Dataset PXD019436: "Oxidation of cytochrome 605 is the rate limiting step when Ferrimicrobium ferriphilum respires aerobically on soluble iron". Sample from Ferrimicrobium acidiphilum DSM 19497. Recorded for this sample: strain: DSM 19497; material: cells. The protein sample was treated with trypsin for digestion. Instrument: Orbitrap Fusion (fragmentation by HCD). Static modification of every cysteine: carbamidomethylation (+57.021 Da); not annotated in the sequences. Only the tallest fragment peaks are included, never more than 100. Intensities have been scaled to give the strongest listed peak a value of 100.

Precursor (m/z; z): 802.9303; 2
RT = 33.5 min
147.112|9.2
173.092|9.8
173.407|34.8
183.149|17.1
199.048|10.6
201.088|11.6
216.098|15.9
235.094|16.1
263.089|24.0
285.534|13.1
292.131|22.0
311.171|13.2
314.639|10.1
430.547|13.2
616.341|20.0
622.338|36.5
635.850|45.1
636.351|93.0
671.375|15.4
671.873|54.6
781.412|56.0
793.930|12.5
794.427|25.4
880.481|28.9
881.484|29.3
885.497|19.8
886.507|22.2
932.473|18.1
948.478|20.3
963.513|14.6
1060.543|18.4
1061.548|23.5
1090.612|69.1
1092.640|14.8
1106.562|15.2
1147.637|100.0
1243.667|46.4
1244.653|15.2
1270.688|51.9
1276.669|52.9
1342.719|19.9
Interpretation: LGSAEGPIVATTDFVK
Posterior probability: 0.90
Other contenders: none close
Chemical formula: C72H117N17O24
Precursor error: +0.2 ppm
From protein: Pyruvate dehydrogenase E1 component (aceE, A0A0D8FY29)
Residues: 869-884
Peptide ends: one end was not made by the enzyme
Peak identities:
147.112  y1
216.098  int. GSA
311.171  b4-H2O
781.412  y7
793.930  precursor-H2O^2
794.427  precursor-NH3^2
880.481  y8
881.484  y8+i
1090.612  y10
1147.637  y11
1276.669  y12